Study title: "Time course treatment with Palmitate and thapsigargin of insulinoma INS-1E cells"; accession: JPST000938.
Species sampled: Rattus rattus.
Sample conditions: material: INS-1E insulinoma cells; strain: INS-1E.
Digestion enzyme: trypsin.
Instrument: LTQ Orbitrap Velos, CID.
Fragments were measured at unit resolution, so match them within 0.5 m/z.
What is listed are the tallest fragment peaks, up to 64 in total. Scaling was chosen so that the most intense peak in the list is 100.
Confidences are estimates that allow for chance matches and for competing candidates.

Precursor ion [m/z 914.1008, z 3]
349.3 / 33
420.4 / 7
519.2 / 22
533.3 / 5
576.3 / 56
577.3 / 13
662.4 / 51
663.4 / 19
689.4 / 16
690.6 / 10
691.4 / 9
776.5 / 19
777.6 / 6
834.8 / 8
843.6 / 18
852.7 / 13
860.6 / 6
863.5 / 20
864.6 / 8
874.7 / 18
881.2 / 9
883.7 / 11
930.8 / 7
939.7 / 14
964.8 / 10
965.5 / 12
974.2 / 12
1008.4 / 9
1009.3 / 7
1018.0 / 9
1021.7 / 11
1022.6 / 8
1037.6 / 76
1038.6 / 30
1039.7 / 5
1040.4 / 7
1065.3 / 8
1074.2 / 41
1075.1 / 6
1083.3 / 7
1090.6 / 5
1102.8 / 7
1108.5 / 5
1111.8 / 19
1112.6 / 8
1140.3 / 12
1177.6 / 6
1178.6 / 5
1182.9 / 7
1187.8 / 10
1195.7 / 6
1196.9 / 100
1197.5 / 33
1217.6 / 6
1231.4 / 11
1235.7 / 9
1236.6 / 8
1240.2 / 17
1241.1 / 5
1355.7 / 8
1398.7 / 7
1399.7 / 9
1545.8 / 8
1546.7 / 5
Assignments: 349.3 -> y(3) +SSR, 576.3 -> y(6) +GGI, 689.4 -> y(7) +I, 776.5 -> y(8) +S, 863.5 -> y(9) +S, 1021.7 -> y(11) +GT, 1108.5 -> y(12) +S, 1195.7 -> y(13) +S, 852.7 -> y(17)^2+, 420.4 -> b(1) +[iTRAQ8plex]-D, 533.3 -> b(2) +L, 662.4 -> b(3) +E, 1037.6 -> b(6) +PDY, 1235.7 -> b(8) +PT, 1398.7 -> b(9) +Y, 1545.8 -> b(10) +M[Oxidation], 860.6 -> b(12)^2+ +SS, 939.7 -> b(14)^2+ +GT, 1083.3 -> b(17)^2+ +SSI, 1111.8 -> b(18)^2+ +G, 1140.3 -> b(19)^2+ +G, 1196.9 -> b(20)^2+ +I, 1240.2 -> b(21)^2+ +S, 1090.6 -> y(12)-H2O, 1177.6 -> y(13)-H2O, 843.6 -> y(17)-H2O^2+, 1217.6 -> b(8)-H2O, 974.2 -> b(15)-H2O^2+, 1074.2 -> b(17)-H2O^2+, 1102.8 -> b(18)-H2O^2+, 1187.8 -> b(20)-H2O^2+, 1231.4 -> b(21)-H2O^2+, 519.2 -> y(5) or b(6)^2+, 577.3 -> y(6) 13C, 663.4 -> b(3) 13C, 777.6 -> y(8) 13C, 864.6 -> y(9) 13C, 1022.6 -> y(11) 13C, 1038.6 -> b(6) 13C, 1236.6 -> b(8) 13C, 1546.7 -> b(10) 13C
Proposed peptide: [iTRAQ8plex]-DLEPDYPTYM[Oxidation]SSGTSSIGGISSR - 99%
PTMs: an iTRAQ 8-plex tag on the N-terminus and oxidation on M10
Calculated mass: 2739.2852 Da
Backbone bonds with an ion: 17 of 22
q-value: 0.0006
From protein: Protein piccolo (Pclo, Q9JKS6)
Location: 4157-4179
Observed mass: 2739.281 Da
Order not fixed by the main ion series: P4-Y6, P7-T8, G13-T14, S22-R23